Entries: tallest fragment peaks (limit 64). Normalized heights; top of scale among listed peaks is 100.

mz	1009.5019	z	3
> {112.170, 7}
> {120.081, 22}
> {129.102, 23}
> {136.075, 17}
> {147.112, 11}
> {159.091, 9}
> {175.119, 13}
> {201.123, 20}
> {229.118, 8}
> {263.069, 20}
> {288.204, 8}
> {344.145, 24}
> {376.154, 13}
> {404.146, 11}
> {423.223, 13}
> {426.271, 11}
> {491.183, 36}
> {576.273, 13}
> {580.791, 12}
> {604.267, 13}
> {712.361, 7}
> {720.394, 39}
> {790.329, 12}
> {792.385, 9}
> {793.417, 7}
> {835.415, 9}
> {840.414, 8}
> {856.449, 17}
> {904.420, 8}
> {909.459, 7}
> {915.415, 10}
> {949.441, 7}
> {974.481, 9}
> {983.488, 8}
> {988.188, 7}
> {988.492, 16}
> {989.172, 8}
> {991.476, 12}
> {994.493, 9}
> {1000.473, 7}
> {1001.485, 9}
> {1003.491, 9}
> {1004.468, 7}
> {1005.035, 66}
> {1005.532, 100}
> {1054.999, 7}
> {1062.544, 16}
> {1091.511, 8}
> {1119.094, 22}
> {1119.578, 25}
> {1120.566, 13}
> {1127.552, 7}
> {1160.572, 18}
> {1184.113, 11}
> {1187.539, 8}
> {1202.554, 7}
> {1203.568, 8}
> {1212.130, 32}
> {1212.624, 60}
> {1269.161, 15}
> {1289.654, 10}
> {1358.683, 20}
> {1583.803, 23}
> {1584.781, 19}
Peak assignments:
* 120.081 = imm. F
* 129.102 = y1-H2O
* 147.112 = y1
* 201.123 = a2
* 229.118 = b2
* 263.069 = internal DM[Oxidation]
* 344.145 = b3
* 376.154 = internal IDM[Oxidation]
* 423.223 = y3
* 426.271 = internal PSIK
* 491.183 = b4
* 576.273 = a5
* 580.791 = y10++
* 604.267 = b5
* 720.394 = y6
* 790.329 = b7
* 792.385 = y14++
* 835.415 = y7
* 856.449 = y15++
* 1003.491 = parent-H2O+++
* 1005.035 = y18++
* 1005.532 = y18++ iso1
* 1062.544 = y19++
* 1119.094 = y20++
* 1160.572 = y10
* 1212.130 = y22++
* 1212.624 = y22++ iso1
* 1358.683 = y12
* 1583.803 = y14
Peptide call: DIDM[Oxidation]LGELDPSIKPQPTPEVDPTVFEK (prob. 99%)
Molecular formula: C134H212N30O47S
Theoretical neutral mass: 3025.4842 Da
Error: -0.1 ppm
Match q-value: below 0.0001
Precursor neutral mass: 3025.484 Da

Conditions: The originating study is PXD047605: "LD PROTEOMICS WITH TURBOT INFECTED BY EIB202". Sample source (organism): Scophthalmus maximus. Conditions of this sample: material: liver lipid droplets; time: 48 hours post-injection; treatment: PBS injection (control). The protease used was trypsin. Instrument: Q Exactive HF, HCD.